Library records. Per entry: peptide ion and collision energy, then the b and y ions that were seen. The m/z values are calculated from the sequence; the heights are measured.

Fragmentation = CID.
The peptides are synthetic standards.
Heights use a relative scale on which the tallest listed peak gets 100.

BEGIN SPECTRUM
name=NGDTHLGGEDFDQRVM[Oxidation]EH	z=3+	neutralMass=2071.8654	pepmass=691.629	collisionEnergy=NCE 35
216.581 0.1% y_3^2+
263.106 0.5% b_5^2+
266.115 0.6% y_4^2+
285.119 5.7% y_2
287.099 3.8% b_3
344.166 2.8% y_5^2+
348.159 0.1% b_7^2+
376.670 30.7% b_8^2+
388.146 4.7% b_4
408.195 96.8% y_6^2+
432.155 5.2% y_3
441.191 0.2% b_9^2+
465.709 4.4% y_7^2+
498.704 3.6% b_10^2+
525.205 19.9% b_5
531.223 11.0% y_4
539.243 61.7% y_8^2+
572.239 1.5% b_11^2+
596.756 81.4% y_9^2+
638.289 51.8% b_6
661.278 9.1% y_10^2+
695.311 2.6% b_7
718.299 100.0% y_12^2+
752.332 5.9% b_8
771.832 9.1% b_14^2+
774.841 92.8% y_13^2+
815.383 10.8% y_6
821.366 12.0% b_15^2+
843.370 64.9% y_14^2+
881.375 10.0% b_9
893.894 43.8% y_15^2+
894.884 23.0% b_16^2+
930.410 5.9% y_7
951.408 27.4% y_16^2+
959.405 75.0% b_17^2+
996.402 36.9% b_10
1077.478 3.0% y_8
1143.470 2.2% b_11
1192.505 1.1% y_9
1258.497 38.8% b_12
1321.548 0.1% y_10
1378.569 0.1% y_11
1386.556 0.1% b_13
1435.591 2.3% y_12
1542.657 0.1% b_14
1548.675 0.2% y_13
1641.725 0.1% b_15
END SPECTRUM

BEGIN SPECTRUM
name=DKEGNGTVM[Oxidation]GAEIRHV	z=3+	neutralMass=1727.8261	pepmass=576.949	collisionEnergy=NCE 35
187.090 0.1% b_3^2+
206.127 0.5% y_3^2+
244.129 8.0% b_2
255.145 4.2% y_2
262.669 4.5% y_4^2+
301.132 0.7% b_6^2+
327.190 2.6% y_5^2+
351.656 0.6% b_7^2+
362.709 2.7% y_6^2+
373.172 10.9% b_3
391.219 8.8% y_7^2+
401.190 0.5% b_8^2+
411.246 12.7% y_3
430.193 2.0% b_4
464.737 30.3% y_8^2+
474.708 2.7% b_9^2+
503.219 2.0% b_10^2+
514.271 11.8% y_9^2+
524.330 25.0% y_4
538.737 100.0% b_11^2+
544.236 42.6% b_5
593.306 12.5% y_11^2+
601.258 1.5% b_6
603.259 1.7% b_12^2+
650.327 8.6% y_12^2+
653.373 33.8% y_5
659.801 0.8% b_13^2+
678.838 58.4% y_13^2+
702.305 13.3% b_7
724.410 7.9% y_6
737.851 13.9% b_14^2+
743.359 59.6% y_14^2+
781.432 39.1% y_7
801.374 12.1% b_8
806.381 14.7% b_15^2+
807.407 27.0% y_15^2+
928.467 10.2% y_8
948.409 2.5% b_9
1005.431 1.5% b_10
1027.535 1.0% y_9
1076.468 1.0% b_11
1128.583 0.1% y_10
1185.604 0.1% y_11
1205.510 1.4% b_12
1318.594 0.1% b_13
1356.669 0.1% y_13
1474.695 0.1% b_14
END SPECTRUM

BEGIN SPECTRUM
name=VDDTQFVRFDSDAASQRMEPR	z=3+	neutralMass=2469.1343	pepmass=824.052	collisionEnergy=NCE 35
272.172 16.7% y_2
330.130 0.2% b_3
344.682 0.1% y_5^2+
401.214 0.3% y_3
408.711 0.2% y_6^2+
431.177 0.3% b_4
452.227 0.2% y_7^2+
481.241 0.1% b_8^2+
487.745 0.4% y_8^2+
523.264 17.7% y_9^2+
532.255 1.1% y_4
554.775 0.1% b_9^2+
559.236 0.2% b_5
580.777 0.4% y_10^2+
612.288 0.1% b_10^2+
624.294 7.7% y_11^2+
688.356 0.7% y_5
706.304 0.4% b_6
713.318 0.3% b_12^2+
748.836 0.7% b_13^2+
755.341 2.0% y_13^2+
784.355 0.3% b_14^2+
805.373 0.5% b_7
816.414 0.1% y_6
833.392 0.2% y_14^2+
882.926 0.1% y_15^2+
903.447 0.3% y_7
956.460 0.5% y_16^2+
961.474 1.0% b_8
969.951 2.6% b_17^2+
974.484 0.2% y_8
1020.489 0.1% y_17^2+
1035.471 3.6% b_18^2+
1045.521 0.5% y_9
1071.013 0.2% y_18^2+
1099.992 100.0% b_19^2+
1108.542 0.5% b_9
1128.527 0.2% y_19^2+
1148.519 0.5% b_20^2+
1160.548 0.2% y_10
1223.569 8.1% b_10
1247.580 0.1% y_11
1310.601 0.3% b_11
1362.607 0.1% y_12
1425.628 10.2% b_12
1496.665 0.2% b_13
1567.702 0.3% b_14
1654.734 0.1% b_15
1764.845 0.1% y_15
1782.793 0.1% b_16
END SPECTRUM

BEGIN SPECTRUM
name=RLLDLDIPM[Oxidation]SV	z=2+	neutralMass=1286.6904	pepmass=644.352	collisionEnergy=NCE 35
205.118 1.0% y_2
270.192 0.2% b_2
352.154 1.0% y_3
383.277 1.1% b_3
420.253 0.1% b_7^2+
449.206 86.4% y_4
468.779 0.6% b_8^2+
498.303 1.6% b_4
542.297 4.6% b_9^2+
562.291 4.6% y_5
585.813 11.5% b_10^2+
611.388 3.7% b_5
677.317 0.9% y_6
726.414 5.5% b_6
790.401 0.9% y_7
839.499 100.0% b_7
905.428 0.6% y_8
936.551 0.8% b_8
1018.513 0.3% y_9
1083.587 3.3% b_9
1170.619 0.2% b_10
END SPECTRUM

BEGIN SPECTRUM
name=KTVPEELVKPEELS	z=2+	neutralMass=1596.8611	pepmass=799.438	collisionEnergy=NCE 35
230.150 0.5% b_2
329.218 12.3% b_3
348.177 0.9% y_3
399.224 0.2% b_7^2+
401.221 0.1% y_7^2+
426.271 0.5% b_4
477.219 0.6% y_4
522.285 0.3% y_9^2+
555.314 4.4% b_5
561.332 0.5% b_10^2+
574.272 40.7% y_5
586.806 0.3% y_10^2+
625.853 3.6% b_11^2+
635.332 7.7% y_11^2+
684.356 19.0% b_6
684.866 19.0% y_12^2+
690.374 12.5% b_12^2+
702.367 42.8% y_6
735.390 2.5% y_13^2+
746.917 46.0% b_13^2+
801.435 0.3% y_7
896.509 65.3% b_8
914.519 11.8% y_8
1024.604 59.0% b_9
1043.562 8.9% y_9
1121.656 0.9% b_10
1172.604 3.1% y_10
1250.699 3.8% b_11
1269.657 100.0% y_11
1368.726 8.2% y_12
1379.742 1.1% b_12
1469.773 12.8% y_13
END SPECTRUM